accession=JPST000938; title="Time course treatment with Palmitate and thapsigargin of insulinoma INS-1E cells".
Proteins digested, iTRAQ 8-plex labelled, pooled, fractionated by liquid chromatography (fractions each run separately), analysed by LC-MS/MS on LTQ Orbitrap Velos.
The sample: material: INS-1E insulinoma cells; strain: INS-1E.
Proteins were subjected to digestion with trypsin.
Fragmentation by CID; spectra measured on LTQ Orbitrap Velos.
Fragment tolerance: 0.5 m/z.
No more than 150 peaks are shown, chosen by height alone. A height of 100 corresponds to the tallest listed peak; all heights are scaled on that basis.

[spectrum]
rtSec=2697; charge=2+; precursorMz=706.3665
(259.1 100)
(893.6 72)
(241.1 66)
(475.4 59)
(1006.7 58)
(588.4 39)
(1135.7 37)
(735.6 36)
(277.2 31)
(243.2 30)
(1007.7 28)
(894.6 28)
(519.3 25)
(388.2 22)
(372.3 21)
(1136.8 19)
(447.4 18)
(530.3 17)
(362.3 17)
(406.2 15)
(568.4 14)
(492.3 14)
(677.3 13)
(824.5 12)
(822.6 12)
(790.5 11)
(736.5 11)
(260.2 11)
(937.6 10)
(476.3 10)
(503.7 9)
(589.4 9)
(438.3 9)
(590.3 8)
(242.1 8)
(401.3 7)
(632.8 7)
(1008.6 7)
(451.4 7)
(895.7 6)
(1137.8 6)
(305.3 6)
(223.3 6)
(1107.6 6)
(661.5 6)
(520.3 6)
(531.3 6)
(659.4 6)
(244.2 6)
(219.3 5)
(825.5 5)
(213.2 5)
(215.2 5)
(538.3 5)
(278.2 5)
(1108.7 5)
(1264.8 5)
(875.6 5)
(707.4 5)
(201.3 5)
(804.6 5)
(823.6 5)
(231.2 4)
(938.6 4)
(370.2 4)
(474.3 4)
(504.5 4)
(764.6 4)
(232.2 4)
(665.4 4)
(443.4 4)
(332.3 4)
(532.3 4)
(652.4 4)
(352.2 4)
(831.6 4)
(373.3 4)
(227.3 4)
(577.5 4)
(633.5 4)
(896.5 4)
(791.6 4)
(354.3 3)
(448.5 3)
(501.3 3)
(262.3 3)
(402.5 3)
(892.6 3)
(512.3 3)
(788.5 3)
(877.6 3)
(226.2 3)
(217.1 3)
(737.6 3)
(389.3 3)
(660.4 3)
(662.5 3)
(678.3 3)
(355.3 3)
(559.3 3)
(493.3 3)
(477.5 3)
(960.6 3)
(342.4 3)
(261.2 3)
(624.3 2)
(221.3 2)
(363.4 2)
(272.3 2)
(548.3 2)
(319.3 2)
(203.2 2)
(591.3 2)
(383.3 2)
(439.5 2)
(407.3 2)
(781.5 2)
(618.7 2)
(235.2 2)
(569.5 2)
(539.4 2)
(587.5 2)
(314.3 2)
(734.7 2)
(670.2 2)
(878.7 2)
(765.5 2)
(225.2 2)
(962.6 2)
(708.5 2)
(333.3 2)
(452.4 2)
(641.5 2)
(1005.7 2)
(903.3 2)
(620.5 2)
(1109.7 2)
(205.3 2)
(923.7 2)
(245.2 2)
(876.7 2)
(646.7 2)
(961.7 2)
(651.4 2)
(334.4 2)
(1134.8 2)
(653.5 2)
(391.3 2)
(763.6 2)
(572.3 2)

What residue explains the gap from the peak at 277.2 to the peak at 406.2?
Gap of 129.0 observed, consistent with residue mass 129.0 for glutamate (E).

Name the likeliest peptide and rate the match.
{"(itraq8)-GILM(ox)SALEEE": 0.99}

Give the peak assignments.
259.1 -> y2-H2O | 277.2 -> y2 | 362.3 -> b1 | 363.4 -> b1 13C | 388.2 -> y3-H2O | 389.3 -> y3-H2O 13C | 406.2 -> y3 | 407.3 -> y3 13C | 447.4 -> a2 | 475.4 -> b2 | 476.3 -> b2 13C | 501.3 -> y4-H2O | 519.3 -> y4 | 520.3 -> y4 13C | 588.4 -> b3 | 589.4 -> b3 13C | 659.4 -> y6-H2O | 660.4 -> y6-H2O 13C | 677.3 -> y6 | 678.3 -> y6 13C | 735.6 -> b4 | 736.5 -> b4 13C | 804.6 -> b5-H2O | 822.6 -> b5 | 823.6 -> b5 13C | 824.5 -> y7 | 825.5 -> y7 13C | 875.6 -> b6-H2O | 876.7 -> b6-H2O 13C | 893.6 -> b6 | 894.6 -> b6 13C | 937.6 -> y8 | 938.6 -> y8 13C | 1006.7 -> b7 | 1007.7 -> b7 13C | 1135.7 -> b8 | 1136.8 -> b8 13C | 1264.8 -> b9

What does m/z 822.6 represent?
The peak at m/z 822.6 is assigned to b5, which represents the first 5 residues (GILMS), charge 1+.

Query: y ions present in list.
y2, y3, y4, y6, y7 and y8.